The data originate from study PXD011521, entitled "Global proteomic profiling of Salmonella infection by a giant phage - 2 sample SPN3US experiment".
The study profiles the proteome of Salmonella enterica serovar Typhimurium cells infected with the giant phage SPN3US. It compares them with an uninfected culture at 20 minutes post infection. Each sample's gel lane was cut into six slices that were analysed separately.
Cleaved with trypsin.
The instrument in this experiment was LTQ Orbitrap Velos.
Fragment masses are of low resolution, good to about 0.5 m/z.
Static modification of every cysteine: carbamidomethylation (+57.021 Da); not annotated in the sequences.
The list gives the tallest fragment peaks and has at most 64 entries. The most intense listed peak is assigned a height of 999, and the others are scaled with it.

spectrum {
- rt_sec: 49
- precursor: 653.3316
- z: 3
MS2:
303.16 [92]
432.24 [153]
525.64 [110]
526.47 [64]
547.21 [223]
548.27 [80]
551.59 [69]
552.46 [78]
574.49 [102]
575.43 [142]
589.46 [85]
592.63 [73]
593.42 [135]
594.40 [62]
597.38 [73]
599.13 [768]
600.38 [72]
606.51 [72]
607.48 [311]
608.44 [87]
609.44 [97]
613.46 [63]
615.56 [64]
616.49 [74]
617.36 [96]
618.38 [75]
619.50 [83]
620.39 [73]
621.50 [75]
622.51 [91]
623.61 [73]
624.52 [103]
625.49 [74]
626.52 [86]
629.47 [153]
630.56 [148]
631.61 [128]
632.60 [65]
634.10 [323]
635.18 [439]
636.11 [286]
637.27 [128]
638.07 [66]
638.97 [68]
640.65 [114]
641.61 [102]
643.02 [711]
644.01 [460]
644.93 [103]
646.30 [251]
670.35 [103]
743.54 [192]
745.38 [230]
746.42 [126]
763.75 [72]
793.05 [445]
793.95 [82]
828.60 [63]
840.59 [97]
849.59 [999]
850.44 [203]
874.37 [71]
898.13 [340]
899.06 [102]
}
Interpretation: YPIVRPQETQ(+0.98)VVDEQR
Chance of being right: 75%
Close rivals: YPIVRPQ(+0.98)ETQVVDEQR (20%)
The site of the modification is ambiguous.
Measured neutral mass: 1956.973 Da
Explained peaks (best match): y_2 = 303.16, y_3 = 432.24, y_4 = 547.21, y_5 = 646.30, y_6 = 745.38, y_7 = 874.37, y_12++ = 743.54, y_13++ = 793.05, y_14++ = 849.59, y_15++ = 898.13, y_15+++ = 599.13, b_5 = 629.47, b_10++ = 607.48, b_14++ = 828.60, y_4 M+1 = 548.27, y_6 M+1 = 746.42